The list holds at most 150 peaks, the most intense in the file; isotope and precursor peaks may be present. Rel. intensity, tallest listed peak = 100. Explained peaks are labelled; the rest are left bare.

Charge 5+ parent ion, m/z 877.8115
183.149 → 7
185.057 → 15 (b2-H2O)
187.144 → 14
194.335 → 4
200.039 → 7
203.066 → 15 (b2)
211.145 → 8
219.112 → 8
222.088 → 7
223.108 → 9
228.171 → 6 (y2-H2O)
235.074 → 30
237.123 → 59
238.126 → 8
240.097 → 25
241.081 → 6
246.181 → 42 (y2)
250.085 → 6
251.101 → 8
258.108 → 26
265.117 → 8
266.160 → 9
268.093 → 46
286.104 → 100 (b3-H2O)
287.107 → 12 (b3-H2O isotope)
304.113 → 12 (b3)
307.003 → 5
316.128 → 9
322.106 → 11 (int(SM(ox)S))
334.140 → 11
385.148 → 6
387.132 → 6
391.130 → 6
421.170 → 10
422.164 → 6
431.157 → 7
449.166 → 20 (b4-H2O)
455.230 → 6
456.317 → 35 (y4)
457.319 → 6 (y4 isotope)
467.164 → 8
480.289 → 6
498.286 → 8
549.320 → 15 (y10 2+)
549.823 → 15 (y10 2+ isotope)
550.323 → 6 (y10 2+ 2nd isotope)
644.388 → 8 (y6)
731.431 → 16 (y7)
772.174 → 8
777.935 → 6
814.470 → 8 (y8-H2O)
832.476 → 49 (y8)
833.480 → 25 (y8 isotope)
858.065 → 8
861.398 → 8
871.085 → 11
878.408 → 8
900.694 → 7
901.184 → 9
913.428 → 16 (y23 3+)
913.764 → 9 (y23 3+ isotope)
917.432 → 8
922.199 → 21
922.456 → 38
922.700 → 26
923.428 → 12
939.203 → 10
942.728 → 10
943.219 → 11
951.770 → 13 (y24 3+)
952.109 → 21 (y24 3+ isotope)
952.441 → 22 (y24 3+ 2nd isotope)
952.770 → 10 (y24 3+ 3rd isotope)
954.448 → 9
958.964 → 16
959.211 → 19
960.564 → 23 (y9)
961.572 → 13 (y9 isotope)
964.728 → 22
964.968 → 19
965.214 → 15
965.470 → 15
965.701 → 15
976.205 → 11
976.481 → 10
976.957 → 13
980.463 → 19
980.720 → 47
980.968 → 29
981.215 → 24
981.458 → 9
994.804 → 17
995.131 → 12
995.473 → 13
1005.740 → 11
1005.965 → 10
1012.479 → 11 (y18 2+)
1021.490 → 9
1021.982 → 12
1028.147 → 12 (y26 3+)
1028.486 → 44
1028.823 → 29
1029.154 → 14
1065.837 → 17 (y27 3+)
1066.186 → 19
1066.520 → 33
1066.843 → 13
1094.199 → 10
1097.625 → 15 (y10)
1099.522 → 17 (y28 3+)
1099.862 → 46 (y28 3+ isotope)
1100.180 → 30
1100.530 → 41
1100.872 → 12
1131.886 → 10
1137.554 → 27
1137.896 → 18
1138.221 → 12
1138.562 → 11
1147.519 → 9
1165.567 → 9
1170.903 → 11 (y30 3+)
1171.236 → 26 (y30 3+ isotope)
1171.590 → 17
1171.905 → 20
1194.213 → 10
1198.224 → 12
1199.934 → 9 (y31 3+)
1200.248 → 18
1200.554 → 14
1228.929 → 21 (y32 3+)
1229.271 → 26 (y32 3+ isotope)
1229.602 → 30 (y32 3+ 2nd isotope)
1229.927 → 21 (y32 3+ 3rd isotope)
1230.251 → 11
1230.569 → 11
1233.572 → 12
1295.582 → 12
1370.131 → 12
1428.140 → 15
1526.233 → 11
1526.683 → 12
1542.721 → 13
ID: DSTYSM(ox)SSTLTLTKDEYERHNSYTC(cam)EATHKTSTSPIVK
Conf.: 0.90
PTMs: oxidation on M6 and carbamidomethylation on C25
Formula: C184H290N50O70S2
Calculated monoisotopic mass: 4384.0111 Da
Precursor mass error: +2.3 ppm
Backbone bonds with an ion: 18 of 37
Measured neutral mass: 4384.021 Da
Stretches of unproven order: D1-S2, Y4-M6, T9-L10, T13-K14, E16-H20, N21-T28, T33-S34, P35-I36, V37-K38

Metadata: Species sampled: Homo sapiens. Experimental condition: strain: HUDEP-2. Digestion of the proteins employed trypsin. Instrument = Q Exactive; fragmentation = HCD.